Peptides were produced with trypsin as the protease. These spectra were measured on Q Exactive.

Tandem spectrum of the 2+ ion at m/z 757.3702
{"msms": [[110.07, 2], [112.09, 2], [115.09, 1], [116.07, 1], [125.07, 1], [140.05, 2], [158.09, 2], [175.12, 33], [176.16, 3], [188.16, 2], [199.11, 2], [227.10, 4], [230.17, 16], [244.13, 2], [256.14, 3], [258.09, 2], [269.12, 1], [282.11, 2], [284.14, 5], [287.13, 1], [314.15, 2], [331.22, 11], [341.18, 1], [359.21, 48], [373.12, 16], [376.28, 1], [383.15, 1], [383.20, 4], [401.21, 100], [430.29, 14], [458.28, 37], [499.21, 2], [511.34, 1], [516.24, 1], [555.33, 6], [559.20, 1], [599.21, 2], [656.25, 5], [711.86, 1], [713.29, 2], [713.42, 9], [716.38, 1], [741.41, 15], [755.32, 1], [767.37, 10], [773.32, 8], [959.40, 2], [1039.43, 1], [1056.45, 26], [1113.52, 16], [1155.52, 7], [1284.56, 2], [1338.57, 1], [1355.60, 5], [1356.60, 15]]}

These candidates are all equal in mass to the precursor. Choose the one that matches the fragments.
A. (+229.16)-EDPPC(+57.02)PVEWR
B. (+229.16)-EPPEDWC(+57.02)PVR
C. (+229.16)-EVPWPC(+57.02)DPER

(C)
Matched b and y ion counts: 3 for A, 3 for B and 12 for C.

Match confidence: 99%
Annotation: [(112.09, "imm(R-NH3)"), (158.09, "y1-NH3"), (175.12, "y1"), (199.11, "int. PE-CO"), (227.10, "int. PE"), (230.17, "whole tag"), (256.14, "int. PW-CO"), (258.09, "int. PC(+57.02)"), (284.14, "int. PW"), (287.13, "y2-NH3"), (331.22, "a1"), (359.21, "b1"), (373.12, "int. PC(+57.02)D"), (383.20, "y3-H2O"), (401.21, "y3"), (430.29, "a2"), (458.28, "b2"), (499.21, "y4-NH3"), (516.24, "y4"), (555.33, "b3"), (559.20, "int. WPC(+57.02)D"), (599.21, "int. PC(+57.02)DPE"), (656.25, "int. PWPC(+57.02)D"), (713.42, "a4"), (741.41, "b4"), (755.32, "y6-H2O"), (773.32, "y6"), (959.40, "y7"), (1039.43, "y8-NH3"), (1056.45, "y8"), (1113.52, "b7"), (1155.52, "y9")]